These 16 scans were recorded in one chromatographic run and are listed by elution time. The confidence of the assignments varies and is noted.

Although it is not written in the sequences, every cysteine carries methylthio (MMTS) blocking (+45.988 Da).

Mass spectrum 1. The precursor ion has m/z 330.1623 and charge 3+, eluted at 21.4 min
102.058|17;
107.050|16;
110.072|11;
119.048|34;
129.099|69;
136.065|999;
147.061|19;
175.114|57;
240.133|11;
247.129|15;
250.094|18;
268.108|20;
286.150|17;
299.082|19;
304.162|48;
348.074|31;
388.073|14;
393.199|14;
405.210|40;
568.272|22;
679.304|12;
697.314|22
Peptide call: YKEYTER (0.90)
Modified residues: none | Molecular formula: C44H65N11O15 | Share of listed intensity explained: 11% | Bond coverage: 4 of 6 | Residues the ladder does not order: Y1-K2, E6-R7
Fragment matches: 304.162 y2 +ER | 405.210 y3 +T | 568.272 y4 +Y | 697.314 y5 +E | 286.150 y2-18 | 679.304 y5-18

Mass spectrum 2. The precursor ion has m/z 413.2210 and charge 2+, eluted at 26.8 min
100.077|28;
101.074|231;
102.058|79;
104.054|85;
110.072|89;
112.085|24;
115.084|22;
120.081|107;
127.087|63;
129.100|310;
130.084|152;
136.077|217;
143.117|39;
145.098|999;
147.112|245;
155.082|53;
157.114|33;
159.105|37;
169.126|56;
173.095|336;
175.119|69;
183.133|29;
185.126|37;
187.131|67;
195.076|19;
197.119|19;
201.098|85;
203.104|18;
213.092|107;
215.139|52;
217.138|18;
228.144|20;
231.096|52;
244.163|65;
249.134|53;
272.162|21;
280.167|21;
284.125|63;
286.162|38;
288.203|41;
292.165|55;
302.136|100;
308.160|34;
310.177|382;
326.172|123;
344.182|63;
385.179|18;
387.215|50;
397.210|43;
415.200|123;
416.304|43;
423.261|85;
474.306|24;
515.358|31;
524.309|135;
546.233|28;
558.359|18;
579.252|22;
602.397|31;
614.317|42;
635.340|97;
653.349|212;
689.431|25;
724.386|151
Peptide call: TAETLYK (0.99)
Modified residues: none | Molecular formula: C37H60N8O13 | Share of listed intensity explained: 57% | Bond coverage: 6 of 6 | Residues the ladder does not order: none
Fragment matches: 147.112 y1 +K | 310.177 y2 +Y | 423.261 y3 +L | 524.309 y4 +T | 653.349 y5 +E | 724.386 y6 +A | 173.095 b2 +TA | 302.136 b3 +E | 292.165 y2-18 | 635.340 y5-18 | 155.082 b2-18 | 284.125 b3-18 | 385.179 b4-18 | 145.098 a2 | 203.104 int. ET-28 | 215.139 int. TL | 231.096 int. ET | 326.172 int. ETL-18 | 344.182 int. ETL | 136.077 imm Y

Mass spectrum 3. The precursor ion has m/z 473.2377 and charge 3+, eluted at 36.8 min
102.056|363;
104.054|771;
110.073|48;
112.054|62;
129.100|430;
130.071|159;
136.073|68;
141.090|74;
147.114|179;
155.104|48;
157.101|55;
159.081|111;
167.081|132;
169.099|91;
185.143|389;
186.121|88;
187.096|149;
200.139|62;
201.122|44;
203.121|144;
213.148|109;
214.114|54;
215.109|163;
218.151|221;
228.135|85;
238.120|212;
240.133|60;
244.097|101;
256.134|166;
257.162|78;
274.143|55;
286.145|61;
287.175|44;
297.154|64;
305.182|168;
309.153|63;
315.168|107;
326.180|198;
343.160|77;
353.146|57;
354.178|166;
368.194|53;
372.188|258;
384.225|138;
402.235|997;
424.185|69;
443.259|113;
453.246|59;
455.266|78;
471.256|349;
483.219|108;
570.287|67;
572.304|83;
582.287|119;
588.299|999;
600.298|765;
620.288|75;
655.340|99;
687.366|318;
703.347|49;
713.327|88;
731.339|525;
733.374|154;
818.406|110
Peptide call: KGADVEMVDAPSAK (0.99)
Modified residues: none | Molecular formula: C59H100N16O22S | Share of listed intensity explained: 66% | Bond coverage: 11 of 13 | Residues the ladder does not order: K1-G2, D9-A10
Fragment matches: 147.114 y1 +K | 218.151 y2 +A | 305.182 y3 +S | 402.235 y4 +P | 588.299 y6 +DA | 687.366 y7 +V | 818.406 y8 +M | 186.121 b2 +KG | 257.162 b3 +A | 372.188 b4 +D | 471.256 b5 +V | 600.298 b6 +E | 731.339 b7 +M | 200.139 y2-18 | 201.122 y2-17 | 287.175 y3-18 | 384.225 y4-18 | 455.266 y5-18 | 228.135 y5-18^2 | 570.287 y6-18 | 169.099 b2-17 | 240.133 b3-17 | 354.178 b4-18 | 453.246 b5-18 | 582.287 b6-18 | 713.327 b7-18 | 443.259 a5 | 572.304 a6 | 703.347 a7 | 343.160 int. GADV | 102.056 imm E | 104.054 imm M

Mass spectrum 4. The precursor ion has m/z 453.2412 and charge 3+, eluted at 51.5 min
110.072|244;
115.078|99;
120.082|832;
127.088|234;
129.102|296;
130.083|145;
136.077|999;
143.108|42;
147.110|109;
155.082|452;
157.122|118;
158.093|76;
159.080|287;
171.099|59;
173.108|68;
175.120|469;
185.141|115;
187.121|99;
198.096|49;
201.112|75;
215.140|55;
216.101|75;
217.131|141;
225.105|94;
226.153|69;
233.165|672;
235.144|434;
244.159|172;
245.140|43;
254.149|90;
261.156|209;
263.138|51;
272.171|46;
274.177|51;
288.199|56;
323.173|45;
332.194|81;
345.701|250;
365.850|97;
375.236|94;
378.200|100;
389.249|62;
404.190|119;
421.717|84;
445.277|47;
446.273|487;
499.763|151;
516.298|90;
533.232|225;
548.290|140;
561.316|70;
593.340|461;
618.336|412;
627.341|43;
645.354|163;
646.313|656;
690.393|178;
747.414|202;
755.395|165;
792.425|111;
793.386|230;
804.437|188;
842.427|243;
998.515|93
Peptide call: VYPGVSHGWTVR (0.90)
Modified residues: none | Molecular formula: C63H92N18O16 | Share of listed intensity explained: 32% | Bond coverage: 8 of 11 | Residues the ladder does not order: V1-Y2, G4-V5, T10-V11
Fragment matches: 175.120 y1 +R | 375.236 y3 +TV | 561.316 y4 +W | 618.336 y5 +G | 755.395 y6 +H | 378.200 y6^2 | 842.427 y7 +S | 421.717 y7^2 | 998.515 y9 +GV | 499.763 y9^2 | 548.290 y10^2 +P | 263.138 b2 +VY | 158.093 y1-17 | 235.144 a2 | 332.194 a3 | 254.149 int. PGV | 110.072 imm H | 136.077 imm Y

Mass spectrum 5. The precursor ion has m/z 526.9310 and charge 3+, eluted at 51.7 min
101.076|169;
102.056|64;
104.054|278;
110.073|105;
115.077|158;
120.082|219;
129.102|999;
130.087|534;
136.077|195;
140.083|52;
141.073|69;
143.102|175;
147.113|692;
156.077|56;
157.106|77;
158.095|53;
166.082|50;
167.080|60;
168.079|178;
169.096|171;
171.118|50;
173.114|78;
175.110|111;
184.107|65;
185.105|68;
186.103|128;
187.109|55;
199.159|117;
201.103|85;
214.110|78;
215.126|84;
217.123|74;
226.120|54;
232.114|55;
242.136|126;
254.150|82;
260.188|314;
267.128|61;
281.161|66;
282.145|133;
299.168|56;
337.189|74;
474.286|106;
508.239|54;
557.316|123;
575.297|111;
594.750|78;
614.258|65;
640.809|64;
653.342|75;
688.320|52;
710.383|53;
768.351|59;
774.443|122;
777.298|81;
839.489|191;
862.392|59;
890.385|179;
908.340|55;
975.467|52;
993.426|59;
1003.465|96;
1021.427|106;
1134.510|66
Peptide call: QGLMSDSDRDTIIK (0.60)
Fragment matches: 147.113 y1 +K | 575.297 y10^2 | 640.809 y11^2 +M | 299.168 b3 +QGL | 129.102 y1-18 | 130.087 y1-17 | 168.079 b2-18 | 281.161 b3-18 | 282.145 b3-17 | 614.258 b6-18 | 594.750 b11-18^2 | 158.095 a2 | 104.054 imm M

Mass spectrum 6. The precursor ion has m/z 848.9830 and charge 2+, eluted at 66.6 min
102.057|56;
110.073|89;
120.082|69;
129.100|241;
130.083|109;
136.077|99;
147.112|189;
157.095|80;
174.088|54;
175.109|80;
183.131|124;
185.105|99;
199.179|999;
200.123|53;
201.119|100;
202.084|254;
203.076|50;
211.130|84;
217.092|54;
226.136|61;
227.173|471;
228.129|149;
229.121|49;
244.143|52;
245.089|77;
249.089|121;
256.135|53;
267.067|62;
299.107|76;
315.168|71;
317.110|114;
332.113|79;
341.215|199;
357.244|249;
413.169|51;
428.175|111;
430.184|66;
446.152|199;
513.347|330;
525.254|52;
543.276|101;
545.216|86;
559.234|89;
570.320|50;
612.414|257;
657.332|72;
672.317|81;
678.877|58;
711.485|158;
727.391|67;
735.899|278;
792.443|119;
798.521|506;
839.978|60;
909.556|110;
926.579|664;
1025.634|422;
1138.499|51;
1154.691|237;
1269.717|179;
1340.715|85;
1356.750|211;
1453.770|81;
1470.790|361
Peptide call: IINSDEVQSVVRPIK (0.99)
Modified residues: none | Molecular formula: C74H129N21O24 | Share of listed intensity explained: 69% | Bond coverage: 13 of 14 | Residues the ladder does not order: P13-I14
Fragment matches: 147.112 y1 +K | 357.244 y3 +PI | 513.347 y4 +R | 612.414 y5 +V | 711.485 y6 +V | 798.521 y7 +S | 926.579 y8 +Q | 1025.634 y9 +V | 1154.691 y10 +E | 1269.717 y11 +D | 1356.750 y12 +S | 678.877 y12^2 | 1470.790 y13 +N | 735.899 y13^2 | 792.443 y14^2 +I | 227.173 b2 +II | 341.215 b3 +N | 543.276 b5 +SD | 672.317 b6 +E | 1340.715 b12 | 909.556 y8-17 | 1453.770 y13-17 | 727.391 y13-17^2 | 199.179 a2 | 839.978 p-18^2 | 315.168 int. INS | 317.110 int. NSD | 446.152 int. NSDE

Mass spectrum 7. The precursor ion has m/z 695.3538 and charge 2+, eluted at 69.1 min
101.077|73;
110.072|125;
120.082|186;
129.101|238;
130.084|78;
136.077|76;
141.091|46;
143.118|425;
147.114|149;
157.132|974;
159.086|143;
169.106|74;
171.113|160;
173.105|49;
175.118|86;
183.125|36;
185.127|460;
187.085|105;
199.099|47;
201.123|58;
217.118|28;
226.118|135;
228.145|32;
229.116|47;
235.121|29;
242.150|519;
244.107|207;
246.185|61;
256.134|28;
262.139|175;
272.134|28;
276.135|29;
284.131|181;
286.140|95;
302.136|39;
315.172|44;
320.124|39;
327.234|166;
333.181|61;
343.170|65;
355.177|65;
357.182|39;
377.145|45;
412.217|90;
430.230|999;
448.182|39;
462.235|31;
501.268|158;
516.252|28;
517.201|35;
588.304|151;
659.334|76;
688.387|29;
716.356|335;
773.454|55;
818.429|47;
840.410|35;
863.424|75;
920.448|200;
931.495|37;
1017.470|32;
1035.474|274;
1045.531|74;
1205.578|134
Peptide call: AIGIDGFGASAPADK (0.99)
Modified residues: none | Molecular formula: C61H96N16O21 | Share of listed intensity explained: 72% | Bond coverage: 13 of 14 | Residues the ladder does not order: A1-I2
Fragment matches: 147.114 y1 +K | 262.139 y2 +D | 333.181 y3 +A | 430.230 y4 +P | 501.268 y5 +A | 588.304 y6 +S | 659.334 y7 +A | 716.356 y8 +G | 863.424 y9 +F | 920.448 y10 +G | 1035.474 y11 +D | 1205.578 y13 +GI | 185.127 b2 +AI | 242.150 b3 +G | 129.101 y1-18 | 130.084 y1-17 | 412.217 y4-18 | 1017.470 y11-18 | 157.132 a2 | 143.118 int. IG-28 | 171.113 int. IG | 201.123 int. ID-28 | 229.116 int. ID | 276.135 int. FGA | 286.140 int. GID | 320.124 int. DGF | 377.145 int. DGFG | 120.082 imm F

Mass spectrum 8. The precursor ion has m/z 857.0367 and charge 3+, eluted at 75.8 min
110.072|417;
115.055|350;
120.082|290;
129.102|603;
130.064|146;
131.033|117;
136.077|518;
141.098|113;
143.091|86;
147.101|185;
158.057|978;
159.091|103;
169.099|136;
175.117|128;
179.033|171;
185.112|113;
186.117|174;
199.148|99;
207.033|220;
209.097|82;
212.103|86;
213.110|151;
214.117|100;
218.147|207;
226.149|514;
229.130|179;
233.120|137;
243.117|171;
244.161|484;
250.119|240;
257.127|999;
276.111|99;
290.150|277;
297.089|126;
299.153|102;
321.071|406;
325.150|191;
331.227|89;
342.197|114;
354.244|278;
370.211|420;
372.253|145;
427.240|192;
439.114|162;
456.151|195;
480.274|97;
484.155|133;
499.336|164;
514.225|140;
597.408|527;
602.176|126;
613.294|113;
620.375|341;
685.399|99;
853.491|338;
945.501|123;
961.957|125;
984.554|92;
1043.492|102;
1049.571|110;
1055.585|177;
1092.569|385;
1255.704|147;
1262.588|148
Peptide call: GCNYYSANGAFICEGQSDPKKPK (0.90)
Modified residues: only the fixed ones | Molecular formula: C109H165N29O35S4 | Share of listed intensity explained: 20% | Bond coverage: 6 of 22 | Residues the ladder does not order: G1-N3, S6-I12, C13-E14, G15-D18, P19-K23
Fragment matches: 597.408 y5 | 984.554 y9 | 1262.588 y11 +CE | 961.957 y18^2 | 1043.492 y19^2 +Y | 321.071 b3 +GCN | 129.102 y1-18 | 179.033 a2 | 120.082 imm F | 136.077 imm Y

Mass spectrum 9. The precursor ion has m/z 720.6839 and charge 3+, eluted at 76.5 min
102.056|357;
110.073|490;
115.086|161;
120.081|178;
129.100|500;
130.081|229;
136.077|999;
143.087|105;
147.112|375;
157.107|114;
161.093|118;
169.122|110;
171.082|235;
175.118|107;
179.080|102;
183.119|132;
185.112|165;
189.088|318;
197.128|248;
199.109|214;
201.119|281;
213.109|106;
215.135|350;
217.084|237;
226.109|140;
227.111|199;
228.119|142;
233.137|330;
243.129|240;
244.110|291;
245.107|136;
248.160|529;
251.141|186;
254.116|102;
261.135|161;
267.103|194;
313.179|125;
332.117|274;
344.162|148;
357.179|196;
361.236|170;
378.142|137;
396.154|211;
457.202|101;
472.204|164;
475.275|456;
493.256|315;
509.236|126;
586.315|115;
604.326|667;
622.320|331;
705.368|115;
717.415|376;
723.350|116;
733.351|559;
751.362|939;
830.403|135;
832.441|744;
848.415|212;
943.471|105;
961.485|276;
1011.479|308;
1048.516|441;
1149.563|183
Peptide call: ELLHEEPYTSEDIENITK (0.99)
Modified residues: none | Molecular formula: C94H146N22O36 | Share of listed intensity explained: 57% | Bond coverage: 11 of 17 | Residues the ladder does not order: E1-E5, E14-I16
Fragment matches: 147.112 y1 +K | 248.160 y2 +T | 604.326 y5 +ENI | 717.415 y6 +I | 832.441 y7 +D | 961.485 y8 +E | 1048.516 y9 +S | 1149.563 y10 +T | 622.320 b5 | 751.362 b6 +E | 848.415 b7 +P | 1011.479 b8 +Y | 586.315 y5-18 | 943.471 y8-18 | 733.351 b6-18 | 830.403 b7-18 | 102.056 a1 | 161.093 int. TS-28 | 189.088 int. TS | 217.084 int. SE | 357.179 int. IEN | 378.142 int. HEE-18 | 396.154 int. HEE | 472.204 int. DIEN | 509.236 int. LHEE | 110.073 imm H | 136.077 imm Y

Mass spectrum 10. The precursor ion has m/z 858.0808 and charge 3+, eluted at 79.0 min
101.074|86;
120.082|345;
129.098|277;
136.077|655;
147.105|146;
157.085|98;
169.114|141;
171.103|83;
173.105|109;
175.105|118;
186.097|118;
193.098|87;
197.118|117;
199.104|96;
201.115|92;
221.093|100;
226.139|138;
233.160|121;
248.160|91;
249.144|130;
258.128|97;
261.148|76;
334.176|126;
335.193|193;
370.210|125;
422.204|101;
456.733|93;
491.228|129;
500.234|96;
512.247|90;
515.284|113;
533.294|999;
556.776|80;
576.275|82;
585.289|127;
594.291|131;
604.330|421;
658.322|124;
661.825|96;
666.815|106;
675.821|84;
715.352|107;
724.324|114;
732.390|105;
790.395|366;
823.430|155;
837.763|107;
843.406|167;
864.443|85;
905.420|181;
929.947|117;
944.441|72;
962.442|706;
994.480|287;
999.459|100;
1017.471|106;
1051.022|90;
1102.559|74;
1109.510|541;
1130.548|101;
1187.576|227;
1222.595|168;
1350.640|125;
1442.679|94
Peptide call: GRGVSSGGGQSSLGYLFGDGEAPTSTK (0.99)
Modified residues: none | Molecular formula: C108H170N32O41 | Share of listed intensity explained: 65% | Bond coverage: 15 of 26 | Residues the ladder does not order: G1-G8, G20-E21, P23-T24, T26-K27
Fragment matches: 248.160 y2 +TK | 335.193 y3 +S | 533.294 y5 +PT | 604.330 y6 +A | 790.395 y8 +GE | 905.420 y9 +D | 962.442 y10 +G | 1109.510 y11 +F | 1222.595 y12 +L | 1442.679 y14 +GY | 658.322 b8 | 715.352 b9 +G | 843.406 b10 +Q | 422.204 b10^2 | 1017.471 b12 +SS | 1130.548 b13 +L | 1187.576 b14 +G | 594.291 b14^2 | 1350.640 b15 +Y | 675.821 b15^2 | 515.284 y5-18 | 999.459 b12-18 | 500.234 b12-18^2 | 556.776 b13-18^2 | 585.289 b14-18^2 | 666.815 b15-18^2 | 1102.559 a13 | 193.098 int. GY-28 | 221.093 int. GY | 334.176 int. LGY | 120.082 imm F | 136.077 imm Y

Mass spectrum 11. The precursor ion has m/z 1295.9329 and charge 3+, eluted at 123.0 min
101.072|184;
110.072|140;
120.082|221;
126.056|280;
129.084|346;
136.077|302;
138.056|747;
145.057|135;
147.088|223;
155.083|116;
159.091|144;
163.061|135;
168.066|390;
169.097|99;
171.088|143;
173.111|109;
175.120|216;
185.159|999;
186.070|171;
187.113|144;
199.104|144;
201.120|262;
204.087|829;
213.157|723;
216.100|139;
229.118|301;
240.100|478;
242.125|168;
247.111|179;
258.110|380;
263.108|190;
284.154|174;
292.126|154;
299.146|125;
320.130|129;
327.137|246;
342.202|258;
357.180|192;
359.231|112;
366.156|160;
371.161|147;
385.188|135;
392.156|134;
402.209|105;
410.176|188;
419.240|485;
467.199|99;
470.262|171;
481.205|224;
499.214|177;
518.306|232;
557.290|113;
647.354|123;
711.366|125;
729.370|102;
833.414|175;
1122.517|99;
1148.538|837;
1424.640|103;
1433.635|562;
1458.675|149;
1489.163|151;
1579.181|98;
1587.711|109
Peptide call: LVEQSTAYQPWTWSAGNHEIEYFPSMGEEVPFR (0.90)
Modified residues: none | Molecular formula: C178H249N43O54S | Share of listed intensity explained: 40% | Bond coverage: 14 of 32 | Residues the ladder does not order: L1-V2, T6-A7, Y8-Q9, P10-I20, Y22-F23, P24-M26, G27-E28, P31-F32
Fragment matches: 175.120 y1 +R | 419.240 y3 +PF | 518.306 y4 +V | 647.354 y5 +E | 833.414 y7 +GE | 1148.538 y10 +PSM | 1458.675 y12 +YF | 1587.711 y13 +E | 1433.635 y24^2 | 1579.181 y26^2 +YQ | 213.157 b2 +LV | 342.202 b3 +E | 470.262 b4 +Q | 557.290 b5 +S | 729.370 b7 +TA | 402.209 y3-17 | 1424.640 y24-18^2 | 1489.163 y25-17^2 | 711.366 b7-18 | 216.100 int. SAG | 385.188 int. PWT | 101.072 imm Q | 110.072 imm H | 120.082 imm F | 136.077 imm Y | 159.091 imm W

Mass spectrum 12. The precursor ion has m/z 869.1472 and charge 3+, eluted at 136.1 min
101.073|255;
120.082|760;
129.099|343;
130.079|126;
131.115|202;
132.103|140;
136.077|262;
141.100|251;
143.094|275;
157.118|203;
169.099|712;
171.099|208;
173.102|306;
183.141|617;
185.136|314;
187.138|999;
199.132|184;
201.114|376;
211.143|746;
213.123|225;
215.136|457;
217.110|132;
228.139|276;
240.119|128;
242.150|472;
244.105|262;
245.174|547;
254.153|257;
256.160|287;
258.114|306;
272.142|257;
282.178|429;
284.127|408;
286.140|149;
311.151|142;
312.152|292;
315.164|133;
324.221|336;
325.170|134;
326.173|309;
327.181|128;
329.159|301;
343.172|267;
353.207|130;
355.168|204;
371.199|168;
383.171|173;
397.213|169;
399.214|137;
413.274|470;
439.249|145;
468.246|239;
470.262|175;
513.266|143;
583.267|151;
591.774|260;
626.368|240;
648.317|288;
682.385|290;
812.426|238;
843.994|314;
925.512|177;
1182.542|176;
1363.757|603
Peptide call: AALQEAFSTPILPLDILADRPPEK (0.90)
Modified residues: none | Molecular formula: C119H193N29O36 | Share of listed intensity explained: 17% | Bond coverage: 8 of 23 | Residues the ladder does not order: A1-E5, A6-T9, P10-L12, P13-I16, P21-K24
Fragment matches: 470.262 y4 | 626.368 y5 +R | 371.199 y6^2 +D | 812.426 y7 +A | 925.512 y8 +L | 1363.757 y12 | 682.385 y12^2 | 843.994 y15^2 +PIL | 513.266 b5 | 120.082 imm F

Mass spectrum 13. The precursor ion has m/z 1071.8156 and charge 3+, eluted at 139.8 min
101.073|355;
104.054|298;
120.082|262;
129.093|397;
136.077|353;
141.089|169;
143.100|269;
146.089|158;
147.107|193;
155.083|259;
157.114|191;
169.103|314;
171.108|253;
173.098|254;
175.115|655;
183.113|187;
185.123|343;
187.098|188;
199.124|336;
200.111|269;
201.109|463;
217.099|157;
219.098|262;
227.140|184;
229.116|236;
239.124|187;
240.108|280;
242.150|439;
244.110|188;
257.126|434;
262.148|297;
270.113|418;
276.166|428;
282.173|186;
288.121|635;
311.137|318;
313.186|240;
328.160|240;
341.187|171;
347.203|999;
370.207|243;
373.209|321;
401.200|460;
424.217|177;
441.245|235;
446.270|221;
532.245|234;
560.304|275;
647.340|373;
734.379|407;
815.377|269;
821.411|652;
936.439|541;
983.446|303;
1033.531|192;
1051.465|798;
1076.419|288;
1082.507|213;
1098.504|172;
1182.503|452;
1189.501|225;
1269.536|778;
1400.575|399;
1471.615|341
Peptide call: ATDLMDDENALLQQALAMSMDDSSSNVATR (0.99)
Modified residues: none | Molecular formula: C128H213N37O53S3 | Share of listed intensity explained: 51% | Bond coverage: 16 of 29 | Residues the ladder does not order: A1-D3, D6-A10, L12-L16, S24-N26, T29-R30
Fragment matches: 276.166 y2 +TR | 347.203 y3 +A | 446.270 y4 +V | 734.379 y7 +SSN | 821.411 y8 +S | 936.439 y9 +D | 1051.465 y10 +D | 1182.503 y11 +M | 1269.536 y12 +S | 1400.575 y13 +M | 1471.615 y14 +A | 288.121 b3 +ATD | 401.200 b4 +L | 532.245 b5 +M | 1076.419 b10 | 1189.501 b11 +L | 155.083 b2-18 | 373.209 a4 | 229.116 int. DL | 242.150 int. LQ | 257.126 int. QQ | 313.186 int. QAL | 328.160 int. QQA | 370.207 int. LQQ | 441.245 int. LQQA | 104.054 imm M

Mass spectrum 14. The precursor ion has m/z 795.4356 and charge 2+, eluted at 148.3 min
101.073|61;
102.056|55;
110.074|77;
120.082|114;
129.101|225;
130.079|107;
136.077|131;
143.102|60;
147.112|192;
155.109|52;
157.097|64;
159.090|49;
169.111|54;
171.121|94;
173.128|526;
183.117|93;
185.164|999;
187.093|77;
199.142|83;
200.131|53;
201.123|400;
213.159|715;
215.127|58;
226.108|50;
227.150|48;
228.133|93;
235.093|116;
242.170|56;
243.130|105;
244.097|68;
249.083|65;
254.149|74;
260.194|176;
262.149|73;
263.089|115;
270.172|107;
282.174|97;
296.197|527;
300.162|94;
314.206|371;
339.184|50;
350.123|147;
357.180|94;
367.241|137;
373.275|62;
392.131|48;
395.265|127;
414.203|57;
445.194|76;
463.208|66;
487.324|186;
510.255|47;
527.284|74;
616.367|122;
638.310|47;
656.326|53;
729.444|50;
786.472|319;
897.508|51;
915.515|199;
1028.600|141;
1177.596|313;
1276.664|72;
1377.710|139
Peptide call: IVTVCLEGLENILK (0.99)
Modified residues: only the fixed ones | Molecular formula: C70H124N16O21S2 | Share of listed intensity explained: 70% | Bond coverage: 11 of 13 | Residues the ladder does not order: I1-V2, N11-I12
Fragment matches: 147.112 y1 +K | 260.194 y2 +L | 487.324 y4 +NI | 616.367 y5 +E | 729.444 y6 +L | 786.472 y7 +G | 915.515 y8 +E | 1028.600 y9 +L | 1177.596 y10 +C | 1276.664 y11 +V | 1377.710 y12 +T | 213.159 b2 +IV | 314.206 b3 +T | 129.101 y1-18 | 897.508 y8-18 | 296.197 b3-18 | 395.265 b4-18 | 185.164 a2 | 173.128 int. VT-28 | 201.123 int. VT | 228.133 int. NI | 235.093 int. CL-28 | 263.089 int. CL | 350.123 int. TVC | 392.131 int. CLE | 463.208 int. TVCL | 102.056 imm E

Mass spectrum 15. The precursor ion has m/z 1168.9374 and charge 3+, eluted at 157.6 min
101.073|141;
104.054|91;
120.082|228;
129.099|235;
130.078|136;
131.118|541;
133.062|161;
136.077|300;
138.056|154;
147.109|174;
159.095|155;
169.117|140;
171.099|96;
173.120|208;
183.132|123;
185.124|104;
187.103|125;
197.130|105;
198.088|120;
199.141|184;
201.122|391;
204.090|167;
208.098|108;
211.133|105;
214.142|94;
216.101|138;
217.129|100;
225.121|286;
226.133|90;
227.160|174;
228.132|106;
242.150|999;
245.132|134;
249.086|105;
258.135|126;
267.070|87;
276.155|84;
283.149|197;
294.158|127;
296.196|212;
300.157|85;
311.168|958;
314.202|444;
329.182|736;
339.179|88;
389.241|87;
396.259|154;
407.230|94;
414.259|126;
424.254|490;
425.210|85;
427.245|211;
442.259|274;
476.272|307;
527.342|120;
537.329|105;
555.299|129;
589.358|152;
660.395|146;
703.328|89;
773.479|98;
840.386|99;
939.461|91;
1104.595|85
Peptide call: LQSILMPLTEFDHVEKGDALYAMELALSLEK (0.90)
Modified residues: none | Molecular formula: C158H254N36O49S2 | Share of listed intensity explained: 48% | Bond coverage: 10 of 30 | Residues the ladder does not order: L1-Q2, L5-Y21, A22-E24, E30-K31
Fragment matches: 276.155 y2 +EK | 389.241 y3 +L | 476.272 y4 +S | 589.358 y5 +L | 660.395 y6 +A | 773.479 y7 +L | 1104.595 y10 +AME | 242.150 b2 +LQ | 329.182 b3 +S | 442.259 b4 +I | 225.121 b2-17 | 311.168 b3-18 | 424.254 b4-18 | 201.122 int. SI | 245.132 int. LM | 300.157 int. DAL | 703.328 int. PLTEFD | 104.054 imm M | 120.082 imm F | 136.077 imm Y

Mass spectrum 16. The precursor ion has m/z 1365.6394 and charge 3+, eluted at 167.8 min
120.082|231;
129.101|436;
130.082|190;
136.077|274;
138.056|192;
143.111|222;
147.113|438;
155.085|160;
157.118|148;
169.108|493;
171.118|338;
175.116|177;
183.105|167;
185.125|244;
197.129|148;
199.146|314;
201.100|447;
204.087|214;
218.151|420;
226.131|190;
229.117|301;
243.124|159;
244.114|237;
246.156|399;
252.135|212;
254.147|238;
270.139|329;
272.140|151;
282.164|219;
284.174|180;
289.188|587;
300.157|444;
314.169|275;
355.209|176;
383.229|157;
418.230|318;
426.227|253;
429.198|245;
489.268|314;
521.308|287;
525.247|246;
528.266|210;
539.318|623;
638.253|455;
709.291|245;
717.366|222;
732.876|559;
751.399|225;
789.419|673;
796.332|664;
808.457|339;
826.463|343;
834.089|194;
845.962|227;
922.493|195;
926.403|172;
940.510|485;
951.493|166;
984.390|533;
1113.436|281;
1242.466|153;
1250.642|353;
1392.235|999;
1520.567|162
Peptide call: ATGPVISTVNPANNQIIAEVVEASAQDYEEGMSACAEAAK (0.90)
Modified residues: only the fixed ones | Molecular formula: C171H276N46O64S3 | Share of listed intensity explained: 43% | Bond coverage: 16 of 39 | Residues the ladder does not order: A1-V5, S7-V9, P11-Q26, D27-Y28, G31-M32
Fragment matches: 147.113 y1 +K | 218.151 y2 +A | 289.188 y3 +A | 418.230 y4 +E | 489.268 y5 +A | 638.253 y6 +C | 709.291 y7 +A | 796.332 y8 +S | 984.390 y10 +GM | 1113.436 y11 +E | 1242.466 y12 +E | 1520.567 y14 +DY | 426.227 b5 | 539.318 b6 +I | 826.463 b9 +STV | 940.510 b10 +N | 129.101 y1-18 | 521.308 b6-18 | 808.457 b9-18 | 922.493 b10-18 | 300.157 int. AEV | 314.169 int. IAE | 136.077 imm Y

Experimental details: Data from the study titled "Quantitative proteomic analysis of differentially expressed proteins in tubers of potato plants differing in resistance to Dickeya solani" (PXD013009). Sample species: Solanum tuberosum. Digestion protease: trypsin. Recorded on Q Exactive.